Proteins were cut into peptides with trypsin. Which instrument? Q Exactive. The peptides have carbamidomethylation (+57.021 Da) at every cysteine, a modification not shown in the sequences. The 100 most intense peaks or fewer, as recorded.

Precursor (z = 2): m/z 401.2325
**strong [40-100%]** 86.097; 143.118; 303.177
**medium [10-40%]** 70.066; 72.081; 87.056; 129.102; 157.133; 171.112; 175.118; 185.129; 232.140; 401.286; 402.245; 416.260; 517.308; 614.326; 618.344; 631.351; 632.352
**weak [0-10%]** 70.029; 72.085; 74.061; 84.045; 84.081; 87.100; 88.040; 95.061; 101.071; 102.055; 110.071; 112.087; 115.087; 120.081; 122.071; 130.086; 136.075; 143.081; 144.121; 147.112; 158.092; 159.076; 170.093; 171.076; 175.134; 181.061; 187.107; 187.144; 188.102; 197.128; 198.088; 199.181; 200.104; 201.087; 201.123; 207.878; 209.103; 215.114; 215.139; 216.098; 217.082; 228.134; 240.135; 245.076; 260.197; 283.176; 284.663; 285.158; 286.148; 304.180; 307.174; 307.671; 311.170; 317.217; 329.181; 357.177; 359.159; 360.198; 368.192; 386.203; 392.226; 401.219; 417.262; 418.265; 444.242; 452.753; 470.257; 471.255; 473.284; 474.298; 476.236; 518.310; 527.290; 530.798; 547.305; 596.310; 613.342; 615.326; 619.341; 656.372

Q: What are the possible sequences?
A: GLNTIAGR (prob. 99%)

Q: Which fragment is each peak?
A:
ion	m/z
imm. T	74.061
imm. L/I	86.097
imm. N	87.056
imm. L/I iso1	87.100
imm. R-17	112.087
a2	143.118
a2 iso1	144.121
y1-17	158.092
b2	171.112
y1	175.118
internal TI-28	187.144
internal NT-28	188.102
internal TI-18	197.128
internal NT-18	198.088
y2-17	215.114
internal TI	215.139
internal NT	216.098
internal LN	228.134
y2	232.140
b3	285.158
y3-17	286.148
y3	303.177
y3 iso1	304.180
y6-18^2	307.174
internal LNT-18	311.170
internal LNT	329.181
b4-18	368.192
b4	386.203
p-18^2	392.226
y4	416.260
y4 iso1	417.262
y5	517.308
y5 iso1	518.310
y6-18	613.342
y6-17	614.326
y6-17 iso1	615.326
y6	631.351
y6 iso1	632.352
Probably co-isolated: ALAETGLK (2+, m/z 401.74): y1 147.112, b2 185.129, y2 260.197, y3 317.217, y4 418.265, y5 547.305, y6 618.344